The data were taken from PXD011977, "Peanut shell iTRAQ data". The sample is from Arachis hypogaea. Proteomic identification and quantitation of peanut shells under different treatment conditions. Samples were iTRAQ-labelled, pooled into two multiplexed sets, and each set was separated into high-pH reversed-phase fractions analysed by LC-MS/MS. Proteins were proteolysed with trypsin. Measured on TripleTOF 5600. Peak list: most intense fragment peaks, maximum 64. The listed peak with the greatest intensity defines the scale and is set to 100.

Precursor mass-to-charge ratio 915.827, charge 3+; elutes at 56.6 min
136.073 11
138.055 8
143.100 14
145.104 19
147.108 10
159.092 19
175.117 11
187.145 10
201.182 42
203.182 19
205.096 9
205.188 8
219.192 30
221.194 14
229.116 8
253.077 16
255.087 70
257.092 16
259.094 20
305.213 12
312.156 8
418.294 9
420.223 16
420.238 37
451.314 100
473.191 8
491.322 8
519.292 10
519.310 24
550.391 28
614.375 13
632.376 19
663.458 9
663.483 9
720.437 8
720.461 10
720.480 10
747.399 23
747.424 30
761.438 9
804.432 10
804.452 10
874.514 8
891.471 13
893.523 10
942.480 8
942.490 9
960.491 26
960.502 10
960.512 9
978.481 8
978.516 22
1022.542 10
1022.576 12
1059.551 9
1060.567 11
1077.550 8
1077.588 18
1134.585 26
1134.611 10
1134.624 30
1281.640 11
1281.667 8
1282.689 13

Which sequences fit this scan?
(+304.21)-DVLDGSSVGFVETLEN(+0.98)DLVK(+304.21)
Probability: 95%

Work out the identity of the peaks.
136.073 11 ?
138.055 8 ?
143.100 14 ?
145.104 19 ?
147.108 10 ?
159.092 19 ?
175.117 11 ?
187.145 10 ?
201.182 42 ?
203.182 19 ?
205.096 9 ?
205.188 8 ?
219.192 30 ?
221.194 14 ?
229.116 8 ?
253.077 16 ?
255.087 70 ?
257.092 16 ?
259.094 20 ?
305.213 12 cleaved tag
312.156 8 ?
418.294 9 ?
420.223 16 ?
420.238 37 b1
451.314 100 y1
473.191 8 LEN(+0.98)D internal
491.322 8 a2
519.292 10 ?
519.310 24 b2
550.391 28 y2
614.375 13 b3-H2O
632.376 19 ?
663.458 9 ?
663.483 9 y3
720.437 8 ?
720.461 10 ?
720.480 10 ?
747.399 23 ?
747.424 30 b4
761.438 9 ?
804.432 10 b5
804.452 10 ?
874.514 8 ?
891.471 13 b6
893.523 10 y5
942.480 8 ?
942.490 9 ?
960.491 26 b7-H2O
960.502 10 ?
960.512 9 ?
978.481 8 ?
978.516 22 b7
1022.542 10 ?
1022.576 12 y6
1059.551 9 b8-H2O
1060.567 11 ?
1077.550 8 ?
1077.588 18 b8
1134.585 26 b9
1134.611 10 ?
1134.624 30 ?
1281.640 11 ?
1281.667 8 b10
1282.689 13 ?

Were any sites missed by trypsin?
Zero missed sites.

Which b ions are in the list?
b1, b2, b4, b5, b6, b7, b8, b9 and b10.

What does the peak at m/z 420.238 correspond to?
The annotation at m/z 420.238 is b1, which stands for the first residue (D), charge 1+.

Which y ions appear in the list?
y1, y2, y3, y5 and y6.